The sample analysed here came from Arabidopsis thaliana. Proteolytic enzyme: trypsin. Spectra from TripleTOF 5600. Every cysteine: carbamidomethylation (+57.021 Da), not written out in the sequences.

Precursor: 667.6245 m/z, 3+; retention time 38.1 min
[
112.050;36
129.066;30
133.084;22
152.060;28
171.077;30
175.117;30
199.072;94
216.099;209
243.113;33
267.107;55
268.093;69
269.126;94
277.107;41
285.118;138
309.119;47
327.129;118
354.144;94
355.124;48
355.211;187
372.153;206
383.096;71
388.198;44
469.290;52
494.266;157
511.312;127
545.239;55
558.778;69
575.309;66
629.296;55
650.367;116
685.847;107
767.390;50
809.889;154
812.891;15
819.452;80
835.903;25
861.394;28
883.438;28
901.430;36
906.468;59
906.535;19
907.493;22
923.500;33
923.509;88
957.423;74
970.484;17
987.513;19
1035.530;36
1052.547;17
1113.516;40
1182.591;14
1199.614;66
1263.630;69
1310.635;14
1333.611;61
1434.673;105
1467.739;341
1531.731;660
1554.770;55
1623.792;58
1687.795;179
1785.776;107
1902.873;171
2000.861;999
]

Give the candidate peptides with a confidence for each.
TNS(ph)SPGNFESPLDRPM(ox)R
Assignment confidence: 99%
Also possible: none

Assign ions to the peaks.
175.117 is y1, 199.072 is b2-NH3, 216.099 is b2, 269.126 is int(PGN), 285.118 is b3-H3PO4, 355.211 is y3-CH4SO, 372.153 is b4-H3PO4, 383.096 is b3, 511.312 is y4-CH4SO, 545.239 is int(PGNFE), 558.778 is y9^2, 575.309 is y4, 809.889 is y14^2, 883.438 is y7-NH3, 901.430 is y16-H3PO4^2, 923.509 is y8-CH4SO, 970.484 is y8-NH3, 987.513 is y8, 1052.547 is y9-CH4SO, 1199.614 is y10-CH4SO, 1263.630 is y10, 1434.673 is y12, 1467.739 is y13-CH4SO, 1531.731 is y13, 1554.770 is y14-CH4SO, 1687.795 is y15-H3PO4, 1785.776 is y15, 2000.861 is p

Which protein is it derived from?
Trafficking protein particle complex II-specific subunit 130 homolog (TRS130, F4K0C4), residues 517 to 533 (other genes whose proteins hold it: 3).

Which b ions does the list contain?
b2 and b3.

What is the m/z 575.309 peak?
The peak at m/z 575.309 is assigned to y4, which represents the last 4 residues (RPMR), charge 1+.

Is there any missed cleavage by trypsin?
None.